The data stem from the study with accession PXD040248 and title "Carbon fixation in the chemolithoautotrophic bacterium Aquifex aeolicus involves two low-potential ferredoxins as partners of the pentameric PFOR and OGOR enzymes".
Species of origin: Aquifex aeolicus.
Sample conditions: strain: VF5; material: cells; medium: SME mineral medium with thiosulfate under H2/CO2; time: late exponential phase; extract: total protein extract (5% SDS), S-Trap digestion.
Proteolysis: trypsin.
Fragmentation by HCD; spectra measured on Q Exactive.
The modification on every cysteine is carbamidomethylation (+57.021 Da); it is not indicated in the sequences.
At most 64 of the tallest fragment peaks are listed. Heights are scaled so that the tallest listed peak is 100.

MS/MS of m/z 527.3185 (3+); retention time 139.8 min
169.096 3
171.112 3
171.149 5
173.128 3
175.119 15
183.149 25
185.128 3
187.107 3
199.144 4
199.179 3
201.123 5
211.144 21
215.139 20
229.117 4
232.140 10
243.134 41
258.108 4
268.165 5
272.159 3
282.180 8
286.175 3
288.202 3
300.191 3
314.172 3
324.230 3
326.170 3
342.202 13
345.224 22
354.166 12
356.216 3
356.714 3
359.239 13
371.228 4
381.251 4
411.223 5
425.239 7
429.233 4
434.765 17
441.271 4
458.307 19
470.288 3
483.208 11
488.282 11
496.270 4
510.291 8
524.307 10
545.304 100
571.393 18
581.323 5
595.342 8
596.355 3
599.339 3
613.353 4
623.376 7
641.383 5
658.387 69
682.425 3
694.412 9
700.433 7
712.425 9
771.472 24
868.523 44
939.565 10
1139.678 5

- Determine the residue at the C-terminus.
  Arginine (R).

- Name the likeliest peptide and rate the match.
  LEVVSIAPLIGEAIR (high, 99%)

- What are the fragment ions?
  169.10 -> int(AP), 171.11 -> int(IG), 171.15 -> int(VV-CO), 173.13 -> int(SI-CO), 175.12 -> y1, 183.15 -> int(PL-CO), 185.13 -> int(IA), 187.11 -> int(VS), 199.14 -> int(VV), 201.12 -> int(SI), 211.14 -> int(PL), 215.14 -> a2, 229.12 -> int(EV), 243.13 -> b2, 258.11 -> int(GEA), 268.17 -> int(VVS-H2O), 272.16 -> int(SIA), 282.18 -> int(IAP), 286.18 -> int(VVS), 288.20 -> y2, 300.19 -> int(VSI), 314.17 -> int(EAI), 324.23 -> int(PLI), 342.20 -> b3, 359.24 -> y3, 371.23 -> int(VSIA), 381.25 -> int(PLIG), 434.77 -> y8++, 441.27 -> b4, 470.29 -> y9++, 488.28 -> y4, 510.29 -> b5-H2O, 545.30 -> y5, 623.38 -> b6-H2O, 641.38 -> b6, 658.39 -> y6, 694.41 -> b7-H2O, 712.43 -> b7, 771.47 -> y7, 868.52 -> y8, 939.57 -> y9, 1139.68 -> y11

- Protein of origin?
  Ribose-phosphate pyrophosphokinase (prs, O67556), residues 284 to 298.

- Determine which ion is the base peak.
  m/z 545.304 = y5; the last 5 residues (GEAIR), charge 1+.

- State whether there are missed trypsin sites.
  There are none.

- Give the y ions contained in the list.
  y1, y2, y3, y4, y5, y6, y7, y8, y9 and y11.